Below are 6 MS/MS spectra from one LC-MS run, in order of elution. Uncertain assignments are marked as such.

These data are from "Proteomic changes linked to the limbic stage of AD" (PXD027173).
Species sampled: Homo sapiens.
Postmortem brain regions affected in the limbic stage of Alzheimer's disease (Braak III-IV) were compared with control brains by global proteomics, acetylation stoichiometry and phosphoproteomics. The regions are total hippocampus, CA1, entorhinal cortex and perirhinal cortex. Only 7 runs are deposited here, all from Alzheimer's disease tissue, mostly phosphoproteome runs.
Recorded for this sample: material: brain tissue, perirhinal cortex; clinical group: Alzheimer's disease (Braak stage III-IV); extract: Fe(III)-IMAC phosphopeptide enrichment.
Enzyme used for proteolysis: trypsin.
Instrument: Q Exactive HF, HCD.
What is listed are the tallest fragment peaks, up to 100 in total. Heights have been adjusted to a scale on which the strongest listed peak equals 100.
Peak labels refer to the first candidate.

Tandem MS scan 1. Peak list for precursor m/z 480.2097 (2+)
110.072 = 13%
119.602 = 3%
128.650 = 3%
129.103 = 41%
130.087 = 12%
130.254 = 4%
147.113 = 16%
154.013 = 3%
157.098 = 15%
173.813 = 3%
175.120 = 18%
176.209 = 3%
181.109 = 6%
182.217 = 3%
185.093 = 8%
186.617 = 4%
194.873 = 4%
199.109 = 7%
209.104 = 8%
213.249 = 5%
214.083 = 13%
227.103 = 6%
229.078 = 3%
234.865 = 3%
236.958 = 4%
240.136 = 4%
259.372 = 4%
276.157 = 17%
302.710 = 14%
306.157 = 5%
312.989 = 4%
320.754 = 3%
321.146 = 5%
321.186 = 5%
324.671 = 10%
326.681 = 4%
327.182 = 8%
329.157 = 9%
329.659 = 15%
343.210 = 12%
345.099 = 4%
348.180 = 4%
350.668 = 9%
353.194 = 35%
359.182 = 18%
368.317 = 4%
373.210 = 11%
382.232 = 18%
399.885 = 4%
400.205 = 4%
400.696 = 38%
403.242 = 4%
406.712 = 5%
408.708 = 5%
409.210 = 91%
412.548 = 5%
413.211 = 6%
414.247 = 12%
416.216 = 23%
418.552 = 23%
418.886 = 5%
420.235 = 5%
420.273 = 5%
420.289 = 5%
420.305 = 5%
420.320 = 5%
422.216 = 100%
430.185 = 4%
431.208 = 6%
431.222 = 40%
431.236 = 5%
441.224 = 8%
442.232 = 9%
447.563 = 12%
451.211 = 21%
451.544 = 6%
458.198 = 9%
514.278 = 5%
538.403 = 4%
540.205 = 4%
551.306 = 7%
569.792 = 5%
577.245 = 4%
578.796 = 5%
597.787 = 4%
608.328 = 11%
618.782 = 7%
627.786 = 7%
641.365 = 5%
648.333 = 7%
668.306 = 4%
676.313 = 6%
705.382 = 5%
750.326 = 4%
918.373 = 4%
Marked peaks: y1 175.120; y3 343.210; y4 414.247; y5 551.306; y5++ 276.157; y6 608.328; y7 705.382; y7++ 353.194; p-H3PO4++ 431.222; immonium H 110.072
Leading candidate: S[+79.9663]SPGHAPAR - 50%; alternatively SS[+79.9663]PGHAPAR - 45%
The site of the modification is ambiguous.
Neutral mass: 958.405 Da

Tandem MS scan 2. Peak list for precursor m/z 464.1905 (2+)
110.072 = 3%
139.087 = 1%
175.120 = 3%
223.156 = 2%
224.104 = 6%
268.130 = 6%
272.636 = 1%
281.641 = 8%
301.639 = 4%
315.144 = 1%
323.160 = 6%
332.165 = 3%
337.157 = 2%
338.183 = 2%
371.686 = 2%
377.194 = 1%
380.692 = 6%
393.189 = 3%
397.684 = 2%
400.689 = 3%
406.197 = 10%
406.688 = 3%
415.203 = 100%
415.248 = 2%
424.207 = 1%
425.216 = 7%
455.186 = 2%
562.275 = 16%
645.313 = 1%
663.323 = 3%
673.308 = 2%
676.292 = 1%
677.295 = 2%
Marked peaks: y1 175.120; y2 338.183; y3 425.216; y4 562.275; y4++ 281.641; y5 663.323; y5++ 332.165; y6++ 380.692; y4-H2O++ 272.636; y5-H2O 645.313; y5-H2O++ 323.160; y6-H2O++ 371.686; b3-H3PO4 268.130; p-H3PO4++ 415.203; p-H2O++ 455.186; immonium H 110.072
Leading candidate: S[+79.9663]PTHSYR - 98%
Molecular formula: C36H55N12O15P; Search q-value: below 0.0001; Neutral mass: 926.366 Da

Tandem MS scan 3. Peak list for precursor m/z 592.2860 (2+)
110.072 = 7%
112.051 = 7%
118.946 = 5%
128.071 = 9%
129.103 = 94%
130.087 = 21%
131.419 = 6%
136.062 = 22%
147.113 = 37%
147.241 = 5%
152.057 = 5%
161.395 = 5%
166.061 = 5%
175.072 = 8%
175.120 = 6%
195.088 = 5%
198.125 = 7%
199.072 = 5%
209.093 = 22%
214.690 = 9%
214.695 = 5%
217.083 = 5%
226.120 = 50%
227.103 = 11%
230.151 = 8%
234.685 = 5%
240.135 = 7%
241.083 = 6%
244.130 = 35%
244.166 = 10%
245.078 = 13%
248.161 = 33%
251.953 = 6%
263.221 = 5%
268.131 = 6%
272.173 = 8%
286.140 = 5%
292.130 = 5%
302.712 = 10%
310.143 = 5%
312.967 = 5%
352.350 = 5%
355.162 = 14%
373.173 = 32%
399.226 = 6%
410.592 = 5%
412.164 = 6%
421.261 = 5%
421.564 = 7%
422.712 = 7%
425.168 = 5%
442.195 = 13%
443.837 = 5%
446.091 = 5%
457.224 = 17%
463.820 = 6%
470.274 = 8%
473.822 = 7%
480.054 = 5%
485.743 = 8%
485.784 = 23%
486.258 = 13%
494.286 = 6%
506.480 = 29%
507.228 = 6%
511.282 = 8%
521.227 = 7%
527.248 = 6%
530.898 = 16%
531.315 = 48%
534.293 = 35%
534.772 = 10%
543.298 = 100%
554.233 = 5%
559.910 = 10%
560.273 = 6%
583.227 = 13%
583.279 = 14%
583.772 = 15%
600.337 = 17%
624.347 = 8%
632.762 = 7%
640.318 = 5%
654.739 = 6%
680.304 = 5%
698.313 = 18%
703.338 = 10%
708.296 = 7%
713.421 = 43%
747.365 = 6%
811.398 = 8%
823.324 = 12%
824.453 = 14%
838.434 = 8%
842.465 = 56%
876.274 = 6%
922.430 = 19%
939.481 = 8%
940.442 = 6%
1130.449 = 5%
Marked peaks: y1 147.113; y2 248.161; y5 531.315; y6 698.313; y7 811.398; y8 940.442; y9++ 534.772; b2 244.130; b3 373.173; b4 486.258; y1-H2O 129.103; y1-NH3 130.087; y2-H2O 230.151; y6-H3PO4 600.337; y6-H2O 680.304; y7-H3PO4 713.421; y8-H3PO4 842.465; y8-H2O 922.430; y9-H3PO4++ 485.784; b2-H2O 226.120; b2-NH3 227.103; b3-H2O 355.162; b8-H3PO4 838.434; b9-H3PO4 939.481; p-H3PO4++ 543.298; p-H2O++ 583.279; p-NH3++ 583.772
Leading candidate: DKEIS[+79.9663]PSVTK - 98%
Molecular formula: C47H83N12O21P; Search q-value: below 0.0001; Neutral mass: 1182.557 Da

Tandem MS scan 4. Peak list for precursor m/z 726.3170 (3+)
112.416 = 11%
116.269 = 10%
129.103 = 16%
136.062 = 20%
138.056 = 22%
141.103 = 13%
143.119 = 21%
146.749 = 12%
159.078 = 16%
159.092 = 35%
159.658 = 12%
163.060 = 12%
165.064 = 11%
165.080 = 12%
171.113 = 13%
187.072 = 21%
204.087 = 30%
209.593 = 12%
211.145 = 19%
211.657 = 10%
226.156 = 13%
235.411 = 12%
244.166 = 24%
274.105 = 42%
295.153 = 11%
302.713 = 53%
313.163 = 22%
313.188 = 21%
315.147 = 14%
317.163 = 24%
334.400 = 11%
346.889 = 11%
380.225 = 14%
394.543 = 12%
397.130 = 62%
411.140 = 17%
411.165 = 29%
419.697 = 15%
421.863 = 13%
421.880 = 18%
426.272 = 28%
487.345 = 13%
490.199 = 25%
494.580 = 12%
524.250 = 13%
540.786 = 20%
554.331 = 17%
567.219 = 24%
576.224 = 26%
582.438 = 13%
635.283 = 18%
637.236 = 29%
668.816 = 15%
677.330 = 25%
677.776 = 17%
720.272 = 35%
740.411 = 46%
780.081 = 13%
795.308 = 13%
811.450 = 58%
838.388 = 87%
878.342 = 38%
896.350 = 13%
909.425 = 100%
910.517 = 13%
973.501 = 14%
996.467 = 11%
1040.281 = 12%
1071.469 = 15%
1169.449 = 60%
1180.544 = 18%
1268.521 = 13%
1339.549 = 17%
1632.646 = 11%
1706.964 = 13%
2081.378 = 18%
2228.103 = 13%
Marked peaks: y2 244.166; y3 411.165; y4 524.250; y6 838.388; y6++ 419.697; y7 909.425; y10 1180.544; b3 411.140; b5 637.236; b7 795.308; b8 896.350; b11 1169.449; b12 1268.521; b13 1339.549; y1-H2O 129.103; y2-H2O 226.156; y3-H3PO4 313.188; y4-H3PO4 426.272; y5-H3PO4 554.331; y5-NH3 635.283; y6-H3PO4 740.411; y7-H3PO4 811.450; y8-H3PO4 910.517; b3-H3PO4 313.163; b6-H2O 720.272; b8-H2O 878.342; b9-H2O++ 490.199; b11-H3PO4 1071.469; b11-H2O++ 576.224; int VA-CO 143.119; int TG 159.078; int VA 171.113; int TGD 274.105; int WQ 315.147; immonium W 159.092
Leading candidate: RSS[+79.9663]PETGTTGDVAWQIS[+79.9663]PK - 75%; alternatively RS[+79.9663]SPETGTTGDVAWQIS[+79.9663]PK - 20%
The site of the modification is ambiguous.
Neutral mass: 2175.929 Da

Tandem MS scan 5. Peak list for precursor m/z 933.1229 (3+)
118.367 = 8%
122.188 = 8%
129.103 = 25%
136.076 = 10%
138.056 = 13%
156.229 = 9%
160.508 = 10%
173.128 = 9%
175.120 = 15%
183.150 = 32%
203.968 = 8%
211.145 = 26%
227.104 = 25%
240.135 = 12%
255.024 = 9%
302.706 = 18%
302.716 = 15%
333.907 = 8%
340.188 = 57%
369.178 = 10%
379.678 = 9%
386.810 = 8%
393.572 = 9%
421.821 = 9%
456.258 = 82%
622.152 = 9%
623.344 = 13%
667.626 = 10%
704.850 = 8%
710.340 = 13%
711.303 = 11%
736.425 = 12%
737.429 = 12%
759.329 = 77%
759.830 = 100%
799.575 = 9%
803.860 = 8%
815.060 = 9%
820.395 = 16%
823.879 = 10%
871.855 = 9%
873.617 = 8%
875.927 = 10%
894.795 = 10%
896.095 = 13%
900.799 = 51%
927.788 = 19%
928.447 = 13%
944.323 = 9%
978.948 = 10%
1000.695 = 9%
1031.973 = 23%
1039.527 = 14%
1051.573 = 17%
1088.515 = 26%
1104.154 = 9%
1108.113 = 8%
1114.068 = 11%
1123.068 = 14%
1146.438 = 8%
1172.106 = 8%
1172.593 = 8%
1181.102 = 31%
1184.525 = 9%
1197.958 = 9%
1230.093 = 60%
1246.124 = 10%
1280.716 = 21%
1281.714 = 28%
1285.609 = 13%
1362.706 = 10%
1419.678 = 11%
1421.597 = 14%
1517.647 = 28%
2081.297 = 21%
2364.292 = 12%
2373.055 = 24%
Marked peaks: y1 175.120; y4 456.258; y13 1517.647; y13++ 759.329; b2 211.145; b3 340.188; b6 623.344; b7 736.425; b10 1051.573; b12 1280.716; y13-H3PO4 1419.678; y13-H3PO4++ 710.340; y17-H2O++ 978.948; y23-NH3++ 1285.609; a2 183.150; y13++ M+1 759.830; b12 M+1 1281.714
Leading candidate: LPEPSVLSEVTKPPPC[+57.0215]LENSS[+79.9663]PPSR - 65%; alternatively LPEPSVLSEVTKPPPC[+57.0215]LENS[+79.9663]SPPSR - 25%
The site of the modification is ambiguous.
Neutral mass: 2796.347 Da

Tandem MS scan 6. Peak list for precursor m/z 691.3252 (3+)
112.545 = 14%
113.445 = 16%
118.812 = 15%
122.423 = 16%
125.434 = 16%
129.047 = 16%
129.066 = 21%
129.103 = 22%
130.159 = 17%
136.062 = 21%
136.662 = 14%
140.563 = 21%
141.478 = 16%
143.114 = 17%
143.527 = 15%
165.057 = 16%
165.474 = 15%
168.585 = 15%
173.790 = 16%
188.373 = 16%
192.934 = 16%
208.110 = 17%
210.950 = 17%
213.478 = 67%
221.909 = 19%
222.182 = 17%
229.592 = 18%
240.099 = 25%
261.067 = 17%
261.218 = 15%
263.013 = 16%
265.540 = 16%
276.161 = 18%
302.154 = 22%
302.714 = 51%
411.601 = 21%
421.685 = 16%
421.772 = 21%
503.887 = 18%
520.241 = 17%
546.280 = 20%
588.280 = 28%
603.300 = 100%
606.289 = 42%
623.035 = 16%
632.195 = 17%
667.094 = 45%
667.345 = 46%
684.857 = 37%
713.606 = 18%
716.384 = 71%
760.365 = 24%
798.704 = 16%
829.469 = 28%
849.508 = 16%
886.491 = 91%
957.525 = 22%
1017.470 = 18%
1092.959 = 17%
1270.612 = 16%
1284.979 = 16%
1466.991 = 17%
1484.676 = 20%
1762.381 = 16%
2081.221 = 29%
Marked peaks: y5 603.300; y5++ 302.154; y6 716.384; y7 829.469; y8 886.491; y9 957.525; y13++ 684.857; b2 240.099; y1-H2O 129.103; b5-NH3 520.241; b6-H3PO4 606.289; b8-H3PO4 760.365; b10-H3PO4 1017.470
Leading candidate: [-17.0265]-QQLSPS[+79.9663]PGQEAGILPETEK - 55%; alternatively [-17.0265]-QQLS[+79.9663]PSPGQEAGILPETEK - 35%
The site of the modification is ambiguous.
Neutral mass: 2070.954 Da